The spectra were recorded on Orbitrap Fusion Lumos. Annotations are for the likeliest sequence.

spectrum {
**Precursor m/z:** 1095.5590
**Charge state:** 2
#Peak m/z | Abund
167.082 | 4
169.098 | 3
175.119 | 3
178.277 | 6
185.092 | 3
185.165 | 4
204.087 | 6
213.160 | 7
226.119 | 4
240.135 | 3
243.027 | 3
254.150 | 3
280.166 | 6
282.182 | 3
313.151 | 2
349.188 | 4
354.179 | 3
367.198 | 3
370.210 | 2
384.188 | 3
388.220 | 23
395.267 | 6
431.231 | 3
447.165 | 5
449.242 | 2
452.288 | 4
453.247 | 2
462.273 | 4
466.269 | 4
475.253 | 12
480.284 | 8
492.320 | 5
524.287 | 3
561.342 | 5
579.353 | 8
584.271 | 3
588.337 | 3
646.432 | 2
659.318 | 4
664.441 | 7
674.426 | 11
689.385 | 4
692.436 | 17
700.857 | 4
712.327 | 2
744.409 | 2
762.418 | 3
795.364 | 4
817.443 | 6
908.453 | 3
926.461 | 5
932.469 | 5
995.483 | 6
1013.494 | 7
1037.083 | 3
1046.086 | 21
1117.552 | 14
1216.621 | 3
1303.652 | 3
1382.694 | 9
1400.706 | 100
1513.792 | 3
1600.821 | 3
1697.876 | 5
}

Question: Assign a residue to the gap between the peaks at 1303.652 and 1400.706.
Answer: With a residue mass of 97.053, proline (P) matches the gap of 97.054.

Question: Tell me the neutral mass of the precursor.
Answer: 2189.103 Da, where the mass equals 2 times (m/z − 1.00728).

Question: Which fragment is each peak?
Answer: y4 388.22, y5 +S 475.25, y6 +L 588.34, y7 +T 689.39, y8 +Q 817.44, y9 +D 932.47, y11 +GQ 1117.55, y12 +V 1216.62, y13 +S 1303.65, y14 +P 1400.71, y14^2 700.86, y15 +I 1513.79, y16 +S 1600.82, y17 +P 1697.88, b2 +VL 213.16, y4-H2O 370.21, y14-H2O 1382.69, b4-H3PO4 395.27, b5-H3PO4 492.32, b6-H3PO4 579.35, b6-H2O 659.32, b7-H3PO4 692.44, a2 185.17, int(PS-H2O) 167.08, int(PS) 185.09, int(PSVGQD) 584.27

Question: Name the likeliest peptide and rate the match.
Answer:
  VLLS(+79.97)PSIPSVGQDQTLSPGSK [99%]

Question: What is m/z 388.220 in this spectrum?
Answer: The peak at m/z 388.220 belongs to y4, i.e. the last 4 residues (PGSK), charge 1+.

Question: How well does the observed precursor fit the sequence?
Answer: Error +2.4 ppm vs. calculated m/z 1095.5563.